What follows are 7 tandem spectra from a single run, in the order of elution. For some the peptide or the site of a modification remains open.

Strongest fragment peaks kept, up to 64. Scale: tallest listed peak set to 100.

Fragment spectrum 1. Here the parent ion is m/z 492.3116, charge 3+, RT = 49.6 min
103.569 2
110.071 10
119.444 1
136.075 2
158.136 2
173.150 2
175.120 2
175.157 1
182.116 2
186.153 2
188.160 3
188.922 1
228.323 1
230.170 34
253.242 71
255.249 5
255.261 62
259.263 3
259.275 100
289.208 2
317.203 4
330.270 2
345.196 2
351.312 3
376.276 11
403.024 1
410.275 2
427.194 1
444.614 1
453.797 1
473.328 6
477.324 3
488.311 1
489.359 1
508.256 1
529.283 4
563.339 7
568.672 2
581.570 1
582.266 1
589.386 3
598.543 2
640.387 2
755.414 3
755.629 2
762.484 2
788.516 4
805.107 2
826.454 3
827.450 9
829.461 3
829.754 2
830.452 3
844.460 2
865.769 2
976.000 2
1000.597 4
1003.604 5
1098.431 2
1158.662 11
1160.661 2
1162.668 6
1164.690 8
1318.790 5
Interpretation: [TMT6plex]-SPDK[TMT6plex]NVK[TMT6plex]
Est. probability: 0.55
Also possible: something else - 0.45
Fragment assignments: 376.276 = y1, 589.386 = y3, 317.203 = b1, 529.283 = b3, 289.208 = a1, 230.170 = whole tag

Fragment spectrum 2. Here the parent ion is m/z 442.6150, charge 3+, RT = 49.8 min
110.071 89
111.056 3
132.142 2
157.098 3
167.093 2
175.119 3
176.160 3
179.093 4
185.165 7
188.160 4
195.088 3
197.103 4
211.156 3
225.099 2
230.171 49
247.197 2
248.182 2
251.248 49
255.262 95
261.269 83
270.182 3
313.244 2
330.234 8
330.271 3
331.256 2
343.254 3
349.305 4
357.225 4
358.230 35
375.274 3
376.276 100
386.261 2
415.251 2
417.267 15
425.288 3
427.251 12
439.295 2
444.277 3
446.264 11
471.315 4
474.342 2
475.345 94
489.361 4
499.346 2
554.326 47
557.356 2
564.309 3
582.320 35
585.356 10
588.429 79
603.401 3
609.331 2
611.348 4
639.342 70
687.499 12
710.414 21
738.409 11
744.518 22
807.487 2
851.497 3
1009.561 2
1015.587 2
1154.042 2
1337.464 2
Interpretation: [TMT6plex]-NGHTVIVK[TMT6plex]
Est. probability: 0.45
Also possible: something else - 0.55
Fragment assignments: 376.276 = y1, 475.345 = y2, 588.429 = y3, 687.499 = y4, 639.342 = b4, 738.409 = b5, 851.497 = b6, 386.261 = y5-NH3²⁺, 611.348 = a4, 710.414 = a5, 167.093 = internal GH-CO, 195.088 = internal GH, 110.071 = H immonium, 230.171 = whole tag

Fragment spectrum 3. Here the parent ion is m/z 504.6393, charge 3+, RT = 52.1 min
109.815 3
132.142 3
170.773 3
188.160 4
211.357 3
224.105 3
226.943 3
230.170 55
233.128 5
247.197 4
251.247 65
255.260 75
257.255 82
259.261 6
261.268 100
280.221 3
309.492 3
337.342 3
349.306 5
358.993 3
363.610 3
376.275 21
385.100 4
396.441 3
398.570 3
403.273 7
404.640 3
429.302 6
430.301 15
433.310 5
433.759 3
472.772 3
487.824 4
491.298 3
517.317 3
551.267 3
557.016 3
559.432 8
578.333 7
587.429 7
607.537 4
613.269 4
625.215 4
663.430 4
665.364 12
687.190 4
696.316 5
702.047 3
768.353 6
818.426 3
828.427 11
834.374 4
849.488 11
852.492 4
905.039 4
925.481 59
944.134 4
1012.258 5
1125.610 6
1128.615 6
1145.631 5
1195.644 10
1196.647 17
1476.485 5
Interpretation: [TMT6plex]-K[TMT6plex]PYSSDK[TMT6plex]
Est. probability: 0.95
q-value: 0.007; Stretches of unproven order: none
Fragment assignments: 376.275 = y1, 491.298 = y2, 578.333 = y3, 665.364 = y4, 828.427 = y5, 925.481 = y6, 587.429 = b1, 559.432 = a1, 230.170 = whole tag

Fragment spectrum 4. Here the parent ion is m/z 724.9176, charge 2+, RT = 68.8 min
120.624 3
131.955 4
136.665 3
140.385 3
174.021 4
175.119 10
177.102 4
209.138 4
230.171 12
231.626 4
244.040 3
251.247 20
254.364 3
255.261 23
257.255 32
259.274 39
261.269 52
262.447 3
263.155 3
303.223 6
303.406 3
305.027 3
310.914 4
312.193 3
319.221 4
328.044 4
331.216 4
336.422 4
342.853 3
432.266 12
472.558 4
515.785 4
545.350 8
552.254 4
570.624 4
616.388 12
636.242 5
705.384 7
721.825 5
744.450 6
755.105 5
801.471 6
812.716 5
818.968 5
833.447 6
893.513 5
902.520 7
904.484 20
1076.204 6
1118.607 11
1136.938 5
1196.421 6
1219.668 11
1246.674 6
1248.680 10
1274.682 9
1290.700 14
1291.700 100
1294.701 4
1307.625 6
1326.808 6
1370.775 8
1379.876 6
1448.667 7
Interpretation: [TMT6plex]-TTLC[Carbamidomethyl]RDPK[TMT6plex]
Est. probability: 0.25
Also possible: something else - 0.75
Fragment assignments: 744.450 = y4, 904.484 = y5, 1118.607 = y7, 331.216 = b1, 432.266 = b2, 545.350 = b3, 705.384 = b4, 303.223 = a1, 230.171 = whole tag

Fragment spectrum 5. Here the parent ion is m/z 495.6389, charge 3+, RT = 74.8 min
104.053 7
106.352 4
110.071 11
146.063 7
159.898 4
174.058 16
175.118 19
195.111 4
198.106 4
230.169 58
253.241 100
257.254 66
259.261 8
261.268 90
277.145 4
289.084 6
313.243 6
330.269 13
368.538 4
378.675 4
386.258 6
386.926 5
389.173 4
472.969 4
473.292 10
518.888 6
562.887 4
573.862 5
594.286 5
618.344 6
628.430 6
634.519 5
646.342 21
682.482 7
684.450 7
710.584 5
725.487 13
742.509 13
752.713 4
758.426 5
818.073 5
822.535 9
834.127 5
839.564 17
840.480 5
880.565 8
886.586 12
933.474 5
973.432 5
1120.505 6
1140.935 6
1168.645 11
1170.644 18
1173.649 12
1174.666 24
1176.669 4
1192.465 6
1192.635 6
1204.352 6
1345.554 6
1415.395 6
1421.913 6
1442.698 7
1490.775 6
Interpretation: [Acetyl]-MDK[TMT6plex]PPIK[TMT6plex]R
Est. probability: 0.80
Also possible: something else - 0.20
Fragment assignments: 175.118 = y1, 742.509 = y4, 839.564 = y5, 174.058 = b1, 289.084 = b2, 646.342 = b3, 628.430 = y3-NH3, 725.487 = y4-NH3, 822.535 = y5-NH3, 146.063 = a1, 618.344 = a3, 104.053 = M immonium, 230.169 = whole tag

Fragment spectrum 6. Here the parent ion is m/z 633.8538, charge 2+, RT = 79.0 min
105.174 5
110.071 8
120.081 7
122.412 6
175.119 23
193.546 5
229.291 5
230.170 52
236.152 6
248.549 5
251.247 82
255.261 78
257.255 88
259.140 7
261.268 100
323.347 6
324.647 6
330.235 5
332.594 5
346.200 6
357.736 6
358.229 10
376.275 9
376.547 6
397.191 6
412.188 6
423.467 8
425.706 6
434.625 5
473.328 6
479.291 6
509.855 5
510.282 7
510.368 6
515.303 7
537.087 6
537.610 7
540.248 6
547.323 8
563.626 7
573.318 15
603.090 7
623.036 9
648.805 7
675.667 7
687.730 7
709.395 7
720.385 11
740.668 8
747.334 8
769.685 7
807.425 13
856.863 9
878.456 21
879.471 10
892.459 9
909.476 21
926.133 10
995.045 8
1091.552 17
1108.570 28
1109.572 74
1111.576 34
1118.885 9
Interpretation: [TMT6plex]-QTNFSAITR
Est. probability: 0.80
Also possible: something else - 0.20
Fragment assignments: 175.119 = y1, 547.323 = y5, 909.476 = y8, 358.229 = b1, 573.318 = b3, 720.385 = b4, 807.425 = b5, 878.456 = b6, 259.140 = y2-NH3, 892.459 = y8-NH3, 330.235 = a1, 120.081 = F immonium, 230.170 = whole tag

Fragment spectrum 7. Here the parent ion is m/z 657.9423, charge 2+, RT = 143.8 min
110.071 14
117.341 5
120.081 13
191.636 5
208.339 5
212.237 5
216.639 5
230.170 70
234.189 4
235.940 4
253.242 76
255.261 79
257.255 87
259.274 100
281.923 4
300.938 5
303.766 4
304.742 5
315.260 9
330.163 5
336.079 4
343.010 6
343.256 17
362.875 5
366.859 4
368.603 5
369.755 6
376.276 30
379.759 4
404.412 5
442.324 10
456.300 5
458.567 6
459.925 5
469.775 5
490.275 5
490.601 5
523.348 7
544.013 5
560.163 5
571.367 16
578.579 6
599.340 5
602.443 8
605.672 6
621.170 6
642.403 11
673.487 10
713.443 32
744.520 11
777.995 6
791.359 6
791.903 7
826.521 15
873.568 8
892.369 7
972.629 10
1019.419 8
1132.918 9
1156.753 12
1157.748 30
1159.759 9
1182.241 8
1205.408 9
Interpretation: [TMT6plex]-IVEAALLK[TMT6plex]
Est. probability: 0.95
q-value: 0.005; Stretches of unproven order: none
Fragment assignments: 376.276 = y1, 602.443 = y3, 673.487 = y4, 744.520 = y5, 873.568 = y6, 972.629 = y7, 343.256 = b1, 442.324 = b2, 571.367 = b3, 642.403 = b4, 713.443 = b5, 826.521 = b6, 315.260 = a1, 230.170 = whole tag

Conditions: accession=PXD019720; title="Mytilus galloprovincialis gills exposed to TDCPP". Sample organism: Mytilus galloprovincialis. Sample conditions: run type: fraction series; material: gills; mixed conditions: control, solvent control (acetone) and TDCPP 10 µg/L at 7 and 28 days; extract: high pH reversed-phase peptide fraction; fraction: fraction 6. Proteolytic enzyme: trypsin. The instrument was LTQ Orbitrap Elite.